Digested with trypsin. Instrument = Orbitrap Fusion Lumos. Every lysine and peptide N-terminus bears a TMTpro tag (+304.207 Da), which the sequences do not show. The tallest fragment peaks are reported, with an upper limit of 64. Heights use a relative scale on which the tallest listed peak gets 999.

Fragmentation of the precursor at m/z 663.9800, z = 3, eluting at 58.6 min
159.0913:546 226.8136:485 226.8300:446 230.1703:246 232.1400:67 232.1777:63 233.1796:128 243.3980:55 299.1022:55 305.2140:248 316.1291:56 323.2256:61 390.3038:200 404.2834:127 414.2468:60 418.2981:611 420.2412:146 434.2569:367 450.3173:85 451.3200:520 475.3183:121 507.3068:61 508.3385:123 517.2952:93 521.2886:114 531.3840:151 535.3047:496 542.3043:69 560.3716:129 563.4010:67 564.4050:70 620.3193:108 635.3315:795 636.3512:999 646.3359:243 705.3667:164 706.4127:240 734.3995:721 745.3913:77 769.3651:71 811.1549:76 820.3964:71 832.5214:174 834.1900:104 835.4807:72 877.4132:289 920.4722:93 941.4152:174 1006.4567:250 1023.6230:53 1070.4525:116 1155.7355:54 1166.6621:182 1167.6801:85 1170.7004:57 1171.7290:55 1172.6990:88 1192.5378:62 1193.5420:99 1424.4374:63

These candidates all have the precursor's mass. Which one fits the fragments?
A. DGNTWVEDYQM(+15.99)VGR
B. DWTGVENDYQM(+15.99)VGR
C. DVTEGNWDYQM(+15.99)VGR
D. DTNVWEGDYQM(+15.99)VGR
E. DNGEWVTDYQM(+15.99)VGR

D = DTNVWEGDYQM(+15.99)VGR.

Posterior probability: 0.99
Peak labels: b3 635.33 | b4 734.40 | immonium W 159.09 | y8-CH4SO 877.41 | y9-CH4SO 1006.46 | intact tag 305.21 | y8 941.42 | y6-CH4SO 705.37 | b1 420.24 | y9 1070.45 | b2 521.29 | b5 920.47 | y7-CH4SO 820.40 | y6 769.37 | y5-CH4SO 542.30 | y2 232.14 | y10-CH4SO 1192.54 | y4-CH4SO 414.25